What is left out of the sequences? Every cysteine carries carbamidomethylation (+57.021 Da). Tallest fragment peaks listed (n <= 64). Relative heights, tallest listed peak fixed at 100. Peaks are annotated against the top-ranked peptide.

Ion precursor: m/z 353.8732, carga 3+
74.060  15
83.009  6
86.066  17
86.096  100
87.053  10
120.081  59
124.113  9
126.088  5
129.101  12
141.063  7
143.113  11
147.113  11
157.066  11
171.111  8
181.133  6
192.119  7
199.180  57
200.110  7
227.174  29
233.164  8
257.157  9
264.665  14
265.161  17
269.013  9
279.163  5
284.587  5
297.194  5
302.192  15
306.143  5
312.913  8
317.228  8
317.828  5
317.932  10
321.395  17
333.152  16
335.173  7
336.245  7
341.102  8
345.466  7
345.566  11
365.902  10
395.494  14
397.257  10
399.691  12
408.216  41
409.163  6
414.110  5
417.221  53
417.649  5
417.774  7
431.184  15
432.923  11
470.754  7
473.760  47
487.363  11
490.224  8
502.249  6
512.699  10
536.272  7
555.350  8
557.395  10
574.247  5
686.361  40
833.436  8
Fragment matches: 74.060 (y1++), 86.096 (imm(L/I)), 120.081 (imm(F)), 129.101 (y1-H2O), 147.113 (y1), 199.180 (a2), 227.174 (b2), 306.143 (FGT internal), 335.173 (y6-NH3++), 397.257 (y3), 408.216 (y7-H2O++), 417.221 (y7++), 473.760 (y8++), 686.361 (y6), 833.436 (y7)
Possible sequences:
- LLFGTMHIK 0.95
Modifications: none | Formula: C50H82N12O11S | Intensity explained: 53% | Bond coverage: 5 of 8 | Source protein: cysteine dioxygenase (L484_001946, W9SHQ8) | Protein positions: 139-147 | Measured neutral mass: 1058.598 Da | Stretches of unproven order: G4-M6, H7-I8

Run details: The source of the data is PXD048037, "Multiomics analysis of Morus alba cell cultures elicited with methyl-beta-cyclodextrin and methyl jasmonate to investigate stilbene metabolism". organism=Morus alba. Conditions of this sample: material: suspension culture cells; extract: total protein, phenol extraction, tryptic digest; time: 72 h. The digesting enzyme was trypsin. Fragmentation was carried out by CID, with 6550 iFunnel Q-TOF LC/MS as the instrument.